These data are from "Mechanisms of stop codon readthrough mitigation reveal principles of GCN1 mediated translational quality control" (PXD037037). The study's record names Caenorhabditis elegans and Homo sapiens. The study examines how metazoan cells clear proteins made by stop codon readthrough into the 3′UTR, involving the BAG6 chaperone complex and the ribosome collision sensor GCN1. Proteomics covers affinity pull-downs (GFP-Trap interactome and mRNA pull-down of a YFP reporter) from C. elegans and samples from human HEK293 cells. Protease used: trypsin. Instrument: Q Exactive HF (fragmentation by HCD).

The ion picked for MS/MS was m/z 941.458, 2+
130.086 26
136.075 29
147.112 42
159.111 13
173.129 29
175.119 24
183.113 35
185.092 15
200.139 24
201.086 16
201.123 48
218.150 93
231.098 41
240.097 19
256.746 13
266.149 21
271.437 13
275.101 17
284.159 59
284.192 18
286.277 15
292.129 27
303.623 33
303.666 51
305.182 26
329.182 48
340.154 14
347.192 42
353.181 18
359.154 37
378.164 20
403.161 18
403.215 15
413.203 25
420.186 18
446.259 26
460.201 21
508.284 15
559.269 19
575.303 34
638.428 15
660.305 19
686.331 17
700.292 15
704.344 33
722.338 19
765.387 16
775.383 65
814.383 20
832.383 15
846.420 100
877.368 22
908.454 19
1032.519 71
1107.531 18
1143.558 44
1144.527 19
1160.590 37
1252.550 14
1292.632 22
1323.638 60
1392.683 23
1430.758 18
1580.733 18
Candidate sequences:
#1 VTTEQYQK[Carboxymethyl]AAEEVEAK (favoured)
Neutral mass: 1880.901 Da
Assignments: y(1) = 147.11 | y(2) = 218.15 | y(3) = 347.19 | y(4) = 446.26 | y(5) = 575.30 | y(6) = 704.34 | y(7) = 775.38 | y(8) = 846.42 | y(9) = 1032.52 | y(10) = 1160.59 | y(11) = 1323.64 | y(13) = 1580.73 | b(2) = 201.12 | b(5) = 559.27 | b(6) = 722.34 | b(9) = 1107.53 | y(1)-NH3 = 130.09 | y(2)-H2O = 200.14 | y(3)-H2O = 329.18 | y(6)-H2O = 686.33 | y(10)-NH3 = 1143.56 | b(2)-H2O = 183.11 | b(3)-H2O = 284.16 | b(4)-H2O = 413.20 | b(7)-H2O = 832.38 | a(2) = 173.13 | int AE = 201.09 | int TE = 231.10 | int QY = 292.13 | int TEQ = 359.15 | int QYQ = 420.19 | int TTEQ = 460.20 | imm Y = 136.08